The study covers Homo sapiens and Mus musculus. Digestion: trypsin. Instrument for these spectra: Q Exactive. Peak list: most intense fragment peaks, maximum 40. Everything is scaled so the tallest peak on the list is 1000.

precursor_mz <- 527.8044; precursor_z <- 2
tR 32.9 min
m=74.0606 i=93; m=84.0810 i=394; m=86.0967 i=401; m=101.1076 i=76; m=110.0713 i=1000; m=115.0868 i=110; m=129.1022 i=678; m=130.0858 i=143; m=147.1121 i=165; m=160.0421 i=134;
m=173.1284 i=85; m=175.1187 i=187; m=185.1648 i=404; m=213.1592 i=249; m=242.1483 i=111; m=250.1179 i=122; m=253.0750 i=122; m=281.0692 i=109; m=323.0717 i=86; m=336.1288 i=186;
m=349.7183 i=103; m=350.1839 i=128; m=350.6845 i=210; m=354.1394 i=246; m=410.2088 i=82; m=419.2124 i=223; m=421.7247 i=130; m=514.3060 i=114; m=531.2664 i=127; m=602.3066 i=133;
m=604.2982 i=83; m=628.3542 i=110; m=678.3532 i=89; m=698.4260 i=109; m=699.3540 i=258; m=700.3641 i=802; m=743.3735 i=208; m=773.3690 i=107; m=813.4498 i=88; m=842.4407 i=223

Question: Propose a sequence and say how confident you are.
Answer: VLVDNPKNR
Confidence in the match: 0.99

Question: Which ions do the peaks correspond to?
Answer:
a(2)	185.1648
immonium L/I	86.0967
immonium K-NH3	84.0810
b(2)	213.1592
y(7)	842.4407
y(6)	743.3735
y(1)	175.1187
y(7)++	421.7247
y(4)	514.3060
y(5)	628.3542
immonium K	101.1076

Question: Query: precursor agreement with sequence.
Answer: The calculated m/z is 527.8038, so the error is +1.1 ppm.